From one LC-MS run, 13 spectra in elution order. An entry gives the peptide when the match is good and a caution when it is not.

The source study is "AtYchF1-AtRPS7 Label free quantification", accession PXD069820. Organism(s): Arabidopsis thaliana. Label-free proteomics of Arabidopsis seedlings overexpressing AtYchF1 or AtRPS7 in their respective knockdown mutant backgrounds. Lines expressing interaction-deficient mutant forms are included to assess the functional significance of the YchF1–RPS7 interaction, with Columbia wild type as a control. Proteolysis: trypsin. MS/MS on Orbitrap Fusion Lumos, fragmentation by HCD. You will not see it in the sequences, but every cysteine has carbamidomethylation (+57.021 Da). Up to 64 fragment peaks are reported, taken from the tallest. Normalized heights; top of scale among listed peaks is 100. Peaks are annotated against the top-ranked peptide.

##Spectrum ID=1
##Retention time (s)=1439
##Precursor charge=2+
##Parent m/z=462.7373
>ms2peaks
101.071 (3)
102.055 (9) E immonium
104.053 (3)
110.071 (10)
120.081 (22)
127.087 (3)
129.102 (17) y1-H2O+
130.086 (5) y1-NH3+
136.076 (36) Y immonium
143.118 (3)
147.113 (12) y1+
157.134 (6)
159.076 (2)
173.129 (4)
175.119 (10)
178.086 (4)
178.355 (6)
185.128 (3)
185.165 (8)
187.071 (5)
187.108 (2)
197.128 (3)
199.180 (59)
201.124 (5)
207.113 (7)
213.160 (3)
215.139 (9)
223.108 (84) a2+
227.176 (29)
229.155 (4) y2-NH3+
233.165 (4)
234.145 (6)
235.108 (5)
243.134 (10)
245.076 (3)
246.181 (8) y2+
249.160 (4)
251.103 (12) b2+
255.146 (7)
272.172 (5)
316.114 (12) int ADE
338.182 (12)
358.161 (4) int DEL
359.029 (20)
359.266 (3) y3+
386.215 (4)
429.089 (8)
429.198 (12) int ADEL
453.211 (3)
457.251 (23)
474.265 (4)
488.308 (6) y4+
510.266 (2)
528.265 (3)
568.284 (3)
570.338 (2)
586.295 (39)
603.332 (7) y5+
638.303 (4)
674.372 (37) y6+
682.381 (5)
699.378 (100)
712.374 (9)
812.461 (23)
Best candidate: SYADELVK [high]

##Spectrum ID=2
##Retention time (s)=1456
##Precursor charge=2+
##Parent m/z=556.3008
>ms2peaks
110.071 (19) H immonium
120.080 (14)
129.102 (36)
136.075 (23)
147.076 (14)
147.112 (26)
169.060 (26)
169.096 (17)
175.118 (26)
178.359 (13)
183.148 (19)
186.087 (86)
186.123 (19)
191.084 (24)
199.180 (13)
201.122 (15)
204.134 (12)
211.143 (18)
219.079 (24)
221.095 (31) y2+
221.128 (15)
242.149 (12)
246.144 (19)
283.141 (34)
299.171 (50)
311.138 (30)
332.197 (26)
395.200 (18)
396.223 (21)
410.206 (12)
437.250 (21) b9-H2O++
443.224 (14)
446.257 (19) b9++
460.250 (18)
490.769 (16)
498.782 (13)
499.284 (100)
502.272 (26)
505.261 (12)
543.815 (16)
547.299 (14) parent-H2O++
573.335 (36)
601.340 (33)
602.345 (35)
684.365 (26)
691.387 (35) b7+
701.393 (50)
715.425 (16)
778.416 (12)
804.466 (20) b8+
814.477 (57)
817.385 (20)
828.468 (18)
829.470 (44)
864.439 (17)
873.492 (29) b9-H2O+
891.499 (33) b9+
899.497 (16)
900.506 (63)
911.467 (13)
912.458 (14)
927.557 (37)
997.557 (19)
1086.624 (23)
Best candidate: KHTGPGILSMA [low]

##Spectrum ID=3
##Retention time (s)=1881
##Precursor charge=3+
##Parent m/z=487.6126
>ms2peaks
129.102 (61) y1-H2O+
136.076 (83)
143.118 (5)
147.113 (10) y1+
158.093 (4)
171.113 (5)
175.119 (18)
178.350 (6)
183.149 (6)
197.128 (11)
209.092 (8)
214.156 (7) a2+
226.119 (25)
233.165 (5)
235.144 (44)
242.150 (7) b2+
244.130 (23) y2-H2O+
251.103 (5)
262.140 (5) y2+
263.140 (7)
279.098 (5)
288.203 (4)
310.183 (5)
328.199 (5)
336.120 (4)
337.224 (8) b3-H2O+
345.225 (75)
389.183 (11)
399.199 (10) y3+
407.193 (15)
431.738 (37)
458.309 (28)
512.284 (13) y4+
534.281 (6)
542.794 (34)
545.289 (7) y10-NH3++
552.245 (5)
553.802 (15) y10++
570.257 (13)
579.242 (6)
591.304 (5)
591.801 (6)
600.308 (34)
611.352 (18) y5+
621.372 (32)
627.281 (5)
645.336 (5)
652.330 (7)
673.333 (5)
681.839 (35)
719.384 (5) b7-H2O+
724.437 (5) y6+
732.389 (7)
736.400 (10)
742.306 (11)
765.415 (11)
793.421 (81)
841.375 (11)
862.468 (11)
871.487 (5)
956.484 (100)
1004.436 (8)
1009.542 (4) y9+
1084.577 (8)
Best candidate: QILPNGNIVLHDK [high]

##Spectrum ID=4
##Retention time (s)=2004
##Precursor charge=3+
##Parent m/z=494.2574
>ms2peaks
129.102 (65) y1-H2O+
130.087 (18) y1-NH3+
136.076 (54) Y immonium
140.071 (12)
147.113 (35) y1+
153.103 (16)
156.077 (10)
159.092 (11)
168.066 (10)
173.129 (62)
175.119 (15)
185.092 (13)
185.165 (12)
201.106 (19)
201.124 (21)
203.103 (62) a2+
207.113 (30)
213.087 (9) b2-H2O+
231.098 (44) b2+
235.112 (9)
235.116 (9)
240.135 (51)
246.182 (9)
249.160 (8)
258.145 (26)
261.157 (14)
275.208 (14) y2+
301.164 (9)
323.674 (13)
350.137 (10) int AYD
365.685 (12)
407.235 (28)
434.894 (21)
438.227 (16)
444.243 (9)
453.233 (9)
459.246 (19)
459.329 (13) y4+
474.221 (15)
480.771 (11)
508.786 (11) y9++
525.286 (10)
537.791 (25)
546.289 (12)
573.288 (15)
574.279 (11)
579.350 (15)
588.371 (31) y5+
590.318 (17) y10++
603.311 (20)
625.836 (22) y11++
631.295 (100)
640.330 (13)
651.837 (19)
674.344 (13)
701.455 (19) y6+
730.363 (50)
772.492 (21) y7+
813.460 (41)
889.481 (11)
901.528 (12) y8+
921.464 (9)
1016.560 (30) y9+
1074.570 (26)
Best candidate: TEAYDEAIEALKK [very high]

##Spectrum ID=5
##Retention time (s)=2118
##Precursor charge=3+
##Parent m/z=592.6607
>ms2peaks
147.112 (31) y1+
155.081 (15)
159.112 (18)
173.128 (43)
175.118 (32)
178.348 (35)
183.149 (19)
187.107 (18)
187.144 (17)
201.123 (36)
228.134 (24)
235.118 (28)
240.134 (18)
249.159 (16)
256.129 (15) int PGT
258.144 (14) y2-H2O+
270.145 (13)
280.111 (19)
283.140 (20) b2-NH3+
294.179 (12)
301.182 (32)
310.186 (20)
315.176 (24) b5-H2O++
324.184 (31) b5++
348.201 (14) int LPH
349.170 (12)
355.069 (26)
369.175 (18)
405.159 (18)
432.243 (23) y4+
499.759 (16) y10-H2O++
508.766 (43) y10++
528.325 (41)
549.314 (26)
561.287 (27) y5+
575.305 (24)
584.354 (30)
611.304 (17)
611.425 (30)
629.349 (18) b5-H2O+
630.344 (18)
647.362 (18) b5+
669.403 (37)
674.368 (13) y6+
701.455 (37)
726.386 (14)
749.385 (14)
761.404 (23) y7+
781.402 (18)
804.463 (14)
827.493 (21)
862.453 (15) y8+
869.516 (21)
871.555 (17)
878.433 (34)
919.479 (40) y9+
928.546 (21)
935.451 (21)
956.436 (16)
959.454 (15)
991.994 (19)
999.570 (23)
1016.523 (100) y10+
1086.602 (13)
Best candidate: (carb)-QKLPHLPGTSIEGVEK [low]; or QK(carb)LPHLPGTSIEGVEK [very low]

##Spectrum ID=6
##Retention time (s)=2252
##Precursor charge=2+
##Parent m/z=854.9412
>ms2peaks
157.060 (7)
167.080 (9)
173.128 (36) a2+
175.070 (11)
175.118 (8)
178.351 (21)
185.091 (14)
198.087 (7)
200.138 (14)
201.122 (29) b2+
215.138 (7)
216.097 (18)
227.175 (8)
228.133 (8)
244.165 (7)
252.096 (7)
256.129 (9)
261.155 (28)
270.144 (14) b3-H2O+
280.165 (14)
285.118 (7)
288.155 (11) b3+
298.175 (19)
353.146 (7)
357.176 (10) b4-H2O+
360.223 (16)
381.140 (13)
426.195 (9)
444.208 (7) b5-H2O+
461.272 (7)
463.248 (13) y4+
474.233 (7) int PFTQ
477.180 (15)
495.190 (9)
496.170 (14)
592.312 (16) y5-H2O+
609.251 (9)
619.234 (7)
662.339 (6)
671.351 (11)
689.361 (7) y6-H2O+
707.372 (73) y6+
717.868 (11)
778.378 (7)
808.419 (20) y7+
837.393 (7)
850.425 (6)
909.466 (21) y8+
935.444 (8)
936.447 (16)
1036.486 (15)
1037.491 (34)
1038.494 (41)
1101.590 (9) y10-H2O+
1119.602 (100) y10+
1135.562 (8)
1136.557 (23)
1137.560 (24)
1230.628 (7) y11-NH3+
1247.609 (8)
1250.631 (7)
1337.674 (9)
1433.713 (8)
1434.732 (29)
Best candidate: SLSSSQPLTTPFTQSK [high]

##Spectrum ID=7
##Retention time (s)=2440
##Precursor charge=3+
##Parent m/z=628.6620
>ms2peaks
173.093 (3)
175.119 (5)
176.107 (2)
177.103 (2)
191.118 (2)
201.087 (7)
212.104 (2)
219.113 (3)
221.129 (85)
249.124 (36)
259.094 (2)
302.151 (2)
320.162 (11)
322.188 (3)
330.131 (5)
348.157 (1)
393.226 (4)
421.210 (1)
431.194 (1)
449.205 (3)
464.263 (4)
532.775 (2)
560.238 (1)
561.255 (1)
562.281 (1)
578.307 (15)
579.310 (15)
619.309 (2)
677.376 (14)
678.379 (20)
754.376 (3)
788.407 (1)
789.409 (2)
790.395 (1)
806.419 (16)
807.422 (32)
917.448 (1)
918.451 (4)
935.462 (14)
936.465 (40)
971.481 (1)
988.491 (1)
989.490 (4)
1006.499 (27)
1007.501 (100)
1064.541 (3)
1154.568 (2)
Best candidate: unidentified

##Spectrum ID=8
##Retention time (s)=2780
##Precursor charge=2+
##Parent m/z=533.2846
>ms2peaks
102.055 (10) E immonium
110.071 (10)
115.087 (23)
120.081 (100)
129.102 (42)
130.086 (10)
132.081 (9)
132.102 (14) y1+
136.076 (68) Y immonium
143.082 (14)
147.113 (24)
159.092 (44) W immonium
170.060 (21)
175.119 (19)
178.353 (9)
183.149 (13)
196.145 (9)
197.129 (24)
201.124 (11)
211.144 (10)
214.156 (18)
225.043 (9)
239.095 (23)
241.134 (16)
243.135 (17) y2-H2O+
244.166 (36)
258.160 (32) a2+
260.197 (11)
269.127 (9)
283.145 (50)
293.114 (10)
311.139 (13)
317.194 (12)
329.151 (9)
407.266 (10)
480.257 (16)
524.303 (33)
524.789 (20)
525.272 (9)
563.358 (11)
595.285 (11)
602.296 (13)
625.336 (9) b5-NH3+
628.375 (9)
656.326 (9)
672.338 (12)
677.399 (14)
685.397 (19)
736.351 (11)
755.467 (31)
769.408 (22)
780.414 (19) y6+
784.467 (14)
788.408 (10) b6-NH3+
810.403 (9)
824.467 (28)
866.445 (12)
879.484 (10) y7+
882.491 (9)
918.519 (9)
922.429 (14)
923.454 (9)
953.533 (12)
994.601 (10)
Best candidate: WVDKIYEL [moderate]

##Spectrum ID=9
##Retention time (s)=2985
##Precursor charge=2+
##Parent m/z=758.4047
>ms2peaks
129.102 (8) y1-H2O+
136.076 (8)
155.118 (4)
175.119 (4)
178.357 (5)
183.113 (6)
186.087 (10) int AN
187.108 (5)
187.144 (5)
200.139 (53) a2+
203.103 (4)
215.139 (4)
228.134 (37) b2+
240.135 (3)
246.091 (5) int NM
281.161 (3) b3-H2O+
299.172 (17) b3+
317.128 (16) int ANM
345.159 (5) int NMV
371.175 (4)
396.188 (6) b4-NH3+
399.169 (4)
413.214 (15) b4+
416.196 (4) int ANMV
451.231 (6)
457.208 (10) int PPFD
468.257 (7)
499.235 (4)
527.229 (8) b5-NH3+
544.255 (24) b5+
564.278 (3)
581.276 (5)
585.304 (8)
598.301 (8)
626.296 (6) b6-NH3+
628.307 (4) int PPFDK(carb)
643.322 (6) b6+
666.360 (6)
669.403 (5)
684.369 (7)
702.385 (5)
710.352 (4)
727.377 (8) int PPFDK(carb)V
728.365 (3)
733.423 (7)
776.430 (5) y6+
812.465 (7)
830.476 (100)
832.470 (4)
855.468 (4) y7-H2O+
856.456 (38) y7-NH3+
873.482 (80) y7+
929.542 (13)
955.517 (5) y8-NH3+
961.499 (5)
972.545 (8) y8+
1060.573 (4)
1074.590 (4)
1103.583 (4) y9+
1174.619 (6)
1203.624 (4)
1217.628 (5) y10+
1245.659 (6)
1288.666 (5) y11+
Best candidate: NIANMVPPFDK(carb)VK [high]

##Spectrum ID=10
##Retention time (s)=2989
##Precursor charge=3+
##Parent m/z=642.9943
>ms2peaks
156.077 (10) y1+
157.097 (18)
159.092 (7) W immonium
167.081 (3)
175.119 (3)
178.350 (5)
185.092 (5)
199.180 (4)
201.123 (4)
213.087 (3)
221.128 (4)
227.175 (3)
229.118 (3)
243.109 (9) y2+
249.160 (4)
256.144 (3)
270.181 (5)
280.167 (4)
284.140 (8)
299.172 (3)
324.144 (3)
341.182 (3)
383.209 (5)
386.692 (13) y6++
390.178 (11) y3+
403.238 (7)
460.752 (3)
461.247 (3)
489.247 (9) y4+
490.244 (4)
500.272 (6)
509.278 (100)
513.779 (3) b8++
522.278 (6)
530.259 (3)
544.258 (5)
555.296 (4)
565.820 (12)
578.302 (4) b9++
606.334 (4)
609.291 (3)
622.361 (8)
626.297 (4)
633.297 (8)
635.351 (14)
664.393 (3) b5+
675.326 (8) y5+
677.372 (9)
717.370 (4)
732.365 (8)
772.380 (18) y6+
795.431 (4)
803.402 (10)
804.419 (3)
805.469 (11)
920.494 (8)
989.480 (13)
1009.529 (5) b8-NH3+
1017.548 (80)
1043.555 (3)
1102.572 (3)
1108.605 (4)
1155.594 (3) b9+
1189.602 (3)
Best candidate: VKHWITFNEPWVFSH [very high]

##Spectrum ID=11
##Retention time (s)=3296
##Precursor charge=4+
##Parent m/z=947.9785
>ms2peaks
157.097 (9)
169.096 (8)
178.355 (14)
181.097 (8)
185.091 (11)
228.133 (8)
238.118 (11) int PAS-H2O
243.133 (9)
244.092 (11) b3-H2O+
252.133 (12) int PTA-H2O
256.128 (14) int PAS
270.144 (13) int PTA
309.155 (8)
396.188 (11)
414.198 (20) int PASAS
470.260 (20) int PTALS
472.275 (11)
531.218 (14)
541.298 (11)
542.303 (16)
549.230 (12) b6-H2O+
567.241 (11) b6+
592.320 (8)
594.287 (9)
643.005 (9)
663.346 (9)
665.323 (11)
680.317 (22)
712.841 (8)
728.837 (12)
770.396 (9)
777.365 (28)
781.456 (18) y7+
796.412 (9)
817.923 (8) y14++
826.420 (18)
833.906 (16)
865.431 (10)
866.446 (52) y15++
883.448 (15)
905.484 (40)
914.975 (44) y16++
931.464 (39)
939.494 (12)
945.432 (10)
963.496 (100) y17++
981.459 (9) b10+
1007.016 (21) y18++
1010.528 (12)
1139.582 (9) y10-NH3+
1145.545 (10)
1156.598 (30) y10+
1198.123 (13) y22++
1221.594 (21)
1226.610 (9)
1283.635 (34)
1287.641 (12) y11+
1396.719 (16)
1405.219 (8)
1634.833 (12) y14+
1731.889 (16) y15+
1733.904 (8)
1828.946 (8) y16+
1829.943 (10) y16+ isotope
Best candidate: SSSFSAIDSVPASASPTALSPPPPHLMPYDHAAEIIK [high]

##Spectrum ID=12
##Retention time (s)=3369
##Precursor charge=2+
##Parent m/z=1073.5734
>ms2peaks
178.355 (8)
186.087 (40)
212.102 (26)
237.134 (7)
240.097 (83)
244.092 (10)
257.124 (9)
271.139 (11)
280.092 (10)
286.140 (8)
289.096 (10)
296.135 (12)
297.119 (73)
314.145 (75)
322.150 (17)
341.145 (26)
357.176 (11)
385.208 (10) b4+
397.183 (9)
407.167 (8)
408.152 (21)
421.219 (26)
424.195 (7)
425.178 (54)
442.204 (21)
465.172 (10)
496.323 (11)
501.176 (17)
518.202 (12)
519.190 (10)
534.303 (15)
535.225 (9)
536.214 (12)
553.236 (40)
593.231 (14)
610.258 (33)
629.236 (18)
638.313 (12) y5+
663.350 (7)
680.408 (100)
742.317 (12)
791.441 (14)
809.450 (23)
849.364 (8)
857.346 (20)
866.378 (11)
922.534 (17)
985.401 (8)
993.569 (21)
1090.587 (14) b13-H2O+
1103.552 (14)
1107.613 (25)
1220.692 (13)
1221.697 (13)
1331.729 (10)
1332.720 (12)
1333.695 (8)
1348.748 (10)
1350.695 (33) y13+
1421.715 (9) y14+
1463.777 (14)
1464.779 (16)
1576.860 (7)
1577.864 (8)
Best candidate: VVADVAGLAPGTGSLTVFTNEK [low]

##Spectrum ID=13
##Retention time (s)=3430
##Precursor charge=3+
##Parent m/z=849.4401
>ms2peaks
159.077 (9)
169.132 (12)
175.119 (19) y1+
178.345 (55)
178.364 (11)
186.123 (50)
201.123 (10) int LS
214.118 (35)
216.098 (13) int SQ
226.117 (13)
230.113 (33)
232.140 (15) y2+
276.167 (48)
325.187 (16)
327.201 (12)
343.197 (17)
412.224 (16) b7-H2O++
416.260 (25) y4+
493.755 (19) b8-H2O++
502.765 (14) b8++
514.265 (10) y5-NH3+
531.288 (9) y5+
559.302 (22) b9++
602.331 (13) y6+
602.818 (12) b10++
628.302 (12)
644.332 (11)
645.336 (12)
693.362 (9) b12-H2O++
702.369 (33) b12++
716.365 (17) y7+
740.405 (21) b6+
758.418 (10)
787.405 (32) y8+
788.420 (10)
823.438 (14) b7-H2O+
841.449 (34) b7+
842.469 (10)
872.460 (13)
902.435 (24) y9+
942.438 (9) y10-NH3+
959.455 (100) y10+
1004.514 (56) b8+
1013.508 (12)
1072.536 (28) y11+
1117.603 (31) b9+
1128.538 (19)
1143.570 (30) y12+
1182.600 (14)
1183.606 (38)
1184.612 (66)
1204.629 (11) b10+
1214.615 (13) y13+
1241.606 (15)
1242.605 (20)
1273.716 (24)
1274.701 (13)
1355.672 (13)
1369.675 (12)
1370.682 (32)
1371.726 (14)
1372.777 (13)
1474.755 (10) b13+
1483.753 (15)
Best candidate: (carb)-RVQLAETYLSQAALGDANADAIGR [low]